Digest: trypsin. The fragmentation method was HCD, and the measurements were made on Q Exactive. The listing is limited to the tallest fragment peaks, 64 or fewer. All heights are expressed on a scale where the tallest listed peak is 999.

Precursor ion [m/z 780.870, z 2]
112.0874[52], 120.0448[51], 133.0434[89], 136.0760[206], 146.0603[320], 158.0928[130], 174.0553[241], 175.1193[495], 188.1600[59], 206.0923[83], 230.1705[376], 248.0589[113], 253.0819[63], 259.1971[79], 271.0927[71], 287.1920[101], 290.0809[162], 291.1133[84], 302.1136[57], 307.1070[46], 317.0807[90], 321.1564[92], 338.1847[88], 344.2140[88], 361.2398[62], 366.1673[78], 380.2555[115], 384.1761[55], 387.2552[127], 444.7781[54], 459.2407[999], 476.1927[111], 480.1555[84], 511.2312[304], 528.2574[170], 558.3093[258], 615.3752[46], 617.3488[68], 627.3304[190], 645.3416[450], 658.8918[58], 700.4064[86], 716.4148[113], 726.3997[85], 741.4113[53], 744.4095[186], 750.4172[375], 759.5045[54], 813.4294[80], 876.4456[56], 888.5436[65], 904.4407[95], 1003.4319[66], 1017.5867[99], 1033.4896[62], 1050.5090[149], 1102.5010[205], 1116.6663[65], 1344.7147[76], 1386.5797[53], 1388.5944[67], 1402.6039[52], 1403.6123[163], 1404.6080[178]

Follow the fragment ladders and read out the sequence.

A neutral mass of 1559.725 Da follows from the precursor at m/z 780.870 with charge 2+.

Start at 19.018 (water plus a proton) and follow the y series from the C-terminus:
y1 175.1193: +156.1015 = R
y2 338.1847: +163.0654 = Y
y3 528.2574: +190.0727 = W(+3.99)
y(n) 1003.4319: +475.1745 = an open gap
y(n) 1102.5010: +99.0691 = V
Last y -> MH+ (whole peptide): 458.23 = tentatively D + N, after taking off the terminal +229.16, order unknown

The b series is read from the N-terminus and starts from a proton (1.007):
b1 287.1920: +286.1847 = G with the terminal +229.16
b2 344.2140: +57.0220 = G
b3 459.2407: +115.0267 = D
b4 558.3093: +99.0686 = V
b5 645.3416: +87.0323 = S
b6 744.4095: +99.0679 = V
b7 904.4407: +160.0312 = C(+57.02)
b8 1033.4896: +129.0489 = E
Taking water and the last b ion from MH+ leaves 509.23 = an open gap

Result: (+229.16)-GGDVSVC(+57.02)EW(+3.99)YR, 1559.724 Da (calculated).

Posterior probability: 0.90
Marked peaks:
- Imm-R-NH3, 112.0874
- Imm-C(cam), 133.0434
- Imm-Y, 136.0760
- y1-NH3, 158.0928
- y1, 175.1193
- intact tag, 230.1705
- a1, 259.1971
- b1, 287.1920
- internal-C(+57.02)E, 290.0809
- y2-NH3, 321.1564
- y2, 338.1847
- b2, 344.2140
- b3, 459.2407
- internal-C(+57.02)EW(+3.99), 480.1555
- y3-NH3, 511.2312
- y3, 528.2574
- b4, 558.3093
- a5, 617.3488
- b5-H2O, 627.3304
- b5, 645.3416
- a6, 716.4148
- b6-H2O, 726.3997
- b6, 744.4095
- a7, 876.4456
- b7, 904.4407
- y7, 1003.4319
- b8, 1033.4896
- y8, 1102.5010